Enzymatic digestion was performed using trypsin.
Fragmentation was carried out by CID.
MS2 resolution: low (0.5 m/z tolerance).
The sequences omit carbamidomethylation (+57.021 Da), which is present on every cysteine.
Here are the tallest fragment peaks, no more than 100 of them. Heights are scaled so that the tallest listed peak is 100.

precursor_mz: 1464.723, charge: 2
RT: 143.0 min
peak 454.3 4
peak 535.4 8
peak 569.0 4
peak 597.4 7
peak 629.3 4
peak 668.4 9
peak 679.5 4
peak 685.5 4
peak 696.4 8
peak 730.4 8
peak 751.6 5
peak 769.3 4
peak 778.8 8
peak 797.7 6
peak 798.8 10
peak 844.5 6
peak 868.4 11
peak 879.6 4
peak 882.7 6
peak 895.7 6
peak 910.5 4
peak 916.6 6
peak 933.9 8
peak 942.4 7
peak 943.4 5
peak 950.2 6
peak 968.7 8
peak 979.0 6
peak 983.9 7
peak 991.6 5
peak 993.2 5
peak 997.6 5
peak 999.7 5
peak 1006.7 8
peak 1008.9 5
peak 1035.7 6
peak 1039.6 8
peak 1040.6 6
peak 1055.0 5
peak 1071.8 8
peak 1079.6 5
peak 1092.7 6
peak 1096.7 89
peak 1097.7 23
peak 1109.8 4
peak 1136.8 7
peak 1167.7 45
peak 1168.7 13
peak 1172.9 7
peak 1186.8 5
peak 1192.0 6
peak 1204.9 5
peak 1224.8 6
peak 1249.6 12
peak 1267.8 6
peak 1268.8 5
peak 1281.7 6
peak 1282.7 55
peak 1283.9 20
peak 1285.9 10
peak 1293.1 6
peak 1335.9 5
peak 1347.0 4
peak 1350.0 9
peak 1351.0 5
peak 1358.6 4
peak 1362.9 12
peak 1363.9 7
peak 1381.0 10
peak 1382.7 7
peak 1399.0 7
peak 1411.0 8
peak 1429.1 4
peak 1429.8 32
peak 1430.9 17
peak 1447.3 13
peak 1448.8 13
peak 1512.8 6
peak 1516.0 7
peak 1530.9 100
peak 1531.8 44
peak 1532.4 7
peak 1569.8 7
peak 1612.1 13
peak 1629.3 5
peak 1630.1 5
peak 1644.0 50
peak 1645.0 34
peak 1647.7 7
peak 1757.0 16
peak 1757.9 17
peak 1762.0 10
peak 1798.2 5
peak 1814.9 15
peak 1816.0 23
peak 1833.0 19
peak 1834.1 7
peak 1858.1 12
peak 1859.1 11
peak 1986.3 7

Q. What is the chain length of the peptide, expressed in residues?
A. Residues: 27.

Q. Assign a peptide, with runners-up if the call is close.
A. VEEGTVATVGQTIITFDAPGYEDLQFK
Probability: 99%

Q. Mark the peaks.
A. y_4 (535.4); b_6-H2O (597.4); b_7-H2O (668.4); b_9-H2O (868.4); y_8 (999.7); y_9-NH3 (1079.6); y_9 (1096.7); y_9 M+1 (1097.7); y_10 (1167.7); y_10 M+1 (1168.7); b_12 (1172.9); b_13-H2O (1267.8); y_11 (1282.7); b_13 (1285.9); b_14-H2O (1381.0); b_14 (1399.0); y_12 (1429.8); y_12 M+1 (1430.9); y_13-H2O (1512.8); y_13 (1530.9); y_13 M+1 (1531.8); y_14 (1644.0); y_14 M+1 (1645.0); y_15 (1757.0); y_15 M+1 (1757.9); b_17 (1762.0); b_18-NH3 (1816.0); b_18 (1833.0); b_18 M+1 (1834.1); y_16 (1858.1); y_16 M+1 (1859.1)

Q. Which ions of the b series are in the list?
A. b12, b13, b14, b17 and b18.

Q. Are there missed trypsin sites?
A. Zero missed sites.

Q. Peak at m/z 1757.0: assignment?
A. The peak at m/z 1757.0 is assigned to y_15, which represents the last 15 residues (IITFDAPGYEDLQFK), charge 1+.

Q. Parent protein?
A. Dihydrolipoyllysine-residue acetyltransferase component of pyruvate dehydrogenase complex (pdhC, P21883), residues 61 to 87.